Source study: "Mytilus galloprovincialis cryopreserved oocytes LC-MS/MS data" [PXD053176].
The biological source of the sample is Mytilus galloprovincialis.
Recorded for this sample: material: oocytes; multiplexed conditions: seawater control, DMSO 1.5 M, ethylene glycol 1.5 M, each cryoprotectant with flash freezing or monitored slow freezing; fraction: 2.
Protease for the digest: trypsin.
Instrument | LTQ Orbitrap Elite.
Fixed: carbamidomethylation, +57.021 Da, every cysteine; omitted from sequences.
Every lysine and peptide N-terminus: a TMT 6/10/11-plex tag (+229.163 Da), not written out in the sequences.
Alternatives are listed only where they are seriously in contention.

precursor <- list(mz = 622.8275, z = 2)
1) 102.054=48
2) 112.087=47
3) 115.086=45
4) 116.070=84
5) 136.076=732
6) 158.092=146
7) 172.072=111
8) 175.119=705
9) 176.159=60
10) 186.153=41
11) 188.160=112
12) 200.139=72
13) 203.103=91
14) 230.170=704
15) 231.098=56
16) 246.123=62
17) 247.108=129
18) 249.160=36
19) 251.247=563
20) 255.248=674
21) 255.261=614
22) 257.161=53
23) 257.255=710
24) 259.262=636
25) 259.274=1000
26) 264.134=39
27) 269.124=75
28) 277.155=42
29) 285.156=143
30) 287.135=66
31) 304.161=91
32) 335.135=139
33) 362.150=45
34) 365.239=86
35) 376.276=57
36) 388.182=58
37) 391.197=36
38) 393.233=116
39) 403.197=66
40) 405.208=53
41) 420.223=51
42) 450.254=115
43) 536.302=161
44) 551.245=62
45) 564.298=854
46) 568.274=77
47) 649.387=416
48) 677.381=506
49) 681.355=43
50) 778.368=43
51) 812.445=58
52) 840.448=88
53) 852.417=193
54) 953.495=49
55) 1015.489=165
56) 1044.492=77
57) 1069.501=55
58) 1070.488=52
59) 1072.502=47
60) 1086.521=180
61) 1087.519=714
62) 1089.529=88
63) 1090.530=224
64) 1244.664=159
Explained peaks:
564.298  b3
136.076  immonium Y
175.119  y1
230.170  tag ion
677.381  b4
649.387  a4
852.417  y7
536.302  a3
158.092  y1-NH3
285.156  internal-GNL
393.233  b1
450.254  b2
304.161  y2
840.448  b5
365.239  a1
568.274  y4
287.135  y2-NH3
551.245  y4-NH3
388.182  y3-NH3
812.445  a5
405.208  y3
102.054  immonium E
112.087  immonium R-NH3
778.368  y6-NH3
681.355  y5
391.197  internal-NLY
Peptide matches:
* YGNLYTER - confident
Modified residues: only the fixed ones; Formula: C53[13C]4H86N13[15N]O17; Calculated monoisotopic mass: 1243.6400 Da; Precursor mass error: +0.4 ppm; Source protein: Neutral ceramidase (MGAL_10B062732, A0A8B6BSA5); Location: 117-124; Taxon: Mytilus galloprovincialis; Observed mass: 1243.640 Da